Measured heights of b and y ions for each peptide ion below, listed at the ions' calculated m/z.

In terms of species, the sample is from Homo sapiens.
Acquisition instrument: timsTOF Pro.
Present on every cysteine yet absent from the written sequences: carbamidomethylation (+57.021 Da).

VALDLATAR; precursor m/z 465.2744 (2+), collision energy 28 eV
m/z: 830.473 Int.: 74 [y8]
m/z: 759.436 Int.: 100 [y7]
m/z: 684.393 Int.: 11 [b7]
m/z: 646.352 Int.: 83 [y6]
m/z: 531.325 Int.: 40 [y5]
m/z: 418.241 Int.: 49 [y4]
m/z: 399.224 Int.: 16 [b4]
m/z: 347.204 Int.: 18 [y3]

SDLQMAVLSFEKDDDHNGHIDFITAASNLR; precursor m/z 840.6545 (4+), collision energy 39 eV
m/z: 1414.744 Int.: 5 [y13]
m/z: 1357.662 Int.: 25 [y24^2]
m/z: 1314.605 Int.: 47 [b23^2]
m/z: 1251.586 Int.: 31 [y22^2]
m/z: 1220.663 Int.: 33 [y11]
m/z: 1134.536 Int.: 41 [y20^2]
m/z: 1127.016 Int.: 33 [b20^2]
m/z: 1107.579 Int.: 41 [y10]
m/z: 1070.474 Int.: 34 [b19^2]
m/z: 1070.014 Int.: 54 [y19^2]
m/z: 1005.967 Int.: 34 [y18^2]
m/z: 992.552 Int.: 49 [y9]
m/z: 948.453 Int.: 37 [y17^2]
m/z: 858.439 Int.: 32 [b8]
m/z: 845.484 Int.: 42 [y8]
m/z: 833.426 Int.: 56 [y15^2]
m/z: 790.369 Int.: 49 [b14^2]
m/z: 745.355 Int.: 29 [b7]
m/z: 732.400 Int.: 76 [y7]
m/z: 646.286 Int.: 53 [b6]
m/z: 631.352 Int.: 34 [y6]
m/z: 560.315 Int.: 73 [y5]
m/z: 444.209 Int.: 51 [b4]
m/z: 316.150 Int.: 100 [b3]
m/z: 288.203 Int.: 57 [y2]

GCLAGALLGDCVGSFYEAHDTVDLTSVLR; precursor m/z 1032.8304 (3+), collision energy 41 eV
m/z: 1455.744 Int.: 28 [y13]
m/z: 1383.674 Int.: 39 [y26^2]
m/z: 1348.155 Int.: 56 [y25^2]
m/z: 1326.701 Int.: 12 [y12]
m/z: 1319.645 Int.: 20 [y24^2]
m/z: 1284.126 Int.: 37 [y23^2]
m/z: 1255.664 Int.: 28 [y11]
m/z: 1227.584 Int.: 41 [y22^2]
m/z: 1205.028 Int.: 28 [b23^2]
m/z: 1187.555 Int.: 41 [b12]
m/z: 1171.042 Int.: 86 [y21^2]
m/z: 1142.531 Int.: 18 [y20^2]
m/z: 1118.605 Int.: 29 [y10]
m/z: 1085.018 Int.: 40 [y19^2]
m/z: 1047.456 Int.: 27 [b20^2]
m/z: 1003.578 Int.: 25 [y9]
m/z: 955.468 Int.: 51 [y17^2]
m/z: 928.456 Int.: 10 [b10]
m/z: 926.957 Int.: 26 [y16^2]
m/z: 902.531 Int.: 20 [y8]
m/z: 813.429 Int.: 34 [b9]
m/z: 803.462 Int.: 46 [y7]
m/z: 756.407 Int.: 100 [b8]
m/z: 728.376 Int.: 29 [y13^2]
m/z: 688.435 Int.: 68 [y6]
m/z: 663.854 Int.: 50 [y12^2]
m/z: 643.323 Int.: 38 [b7]
m/z: 628.336 Int.: 44 [y11^2]
m/z: 530.239 Int.: 65 [b6]
m/z: 459.202 Int.: 42 [b5]
m/z: 402.181 Int.: 32 [b4]
m/z: 331.143 Int.: 88 [b3]

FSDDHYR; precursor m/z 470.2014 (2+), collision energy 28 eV
m/z: 792.327 Int.: 100 [y6]
m/z: 705.295 Int.: 31 [y5]
m/z: 602.221 Int.: 8 [b5]
m/z: 590.268 Int.: 36 [y4]
m/z: 475.241 Int.: 41 [y3]
m/z: 350.135 Int.: 12 [b3]
m/z: 338.182 Int.: 34 [y2]

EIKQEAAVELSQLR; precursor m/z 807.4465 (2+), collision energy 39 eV
m/z: 1243.664 Int.: 35 [y11]
m/z: 1115.605 Int.: 59 [y10]
m/z: 986.563 Int.: 72 [y9]
m/z: 915.526 Int.: 96 [y8]
m/z: 844.489 Int.: 66 [y7]
m/z: 745.420 Int.: 81 [y6]
m/z: 616.378 Int.: 100 [y5]
m/z: 503.294 Int.: 92 [y4]
m/z: 416.262 Int.: 64 [y3]
m/z: 288.203 Int.: 78 [y2]

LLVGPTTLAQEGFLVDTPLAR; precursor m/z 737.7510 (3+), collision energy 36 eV
m/z: 1123.636 Int.: 40 [b11]
m/z: 994.593 Int.: 56 [b10]
m/z: 914.994 Int.: 63 [y17^2]
m/z: 884.520 Int.: 63 [y8]
m/z: 866.535 Int.: 68 [b9]
m/z: 795.497 Int.: 38 [b8]
m/z: 771.436 Int.: 35 [y7]
m/z: 682.413 Int.: 52 [b7]
m/z: 673.359 Int.: 58 [y12^2]
m/z: 672.367 Int.: 100 [y6]
m/z: 581.366 Int.: 89 [b6]
m/z: 557.341 Int.: 63 [y5]
m/z: 516.298 Int.: 36 [y9^2]
m/z: 456.293 Int.: 84 [y4]
m/z: 383.265 Int.: 55 [b4]
m/z: 227.175 Int.: 66 [b2]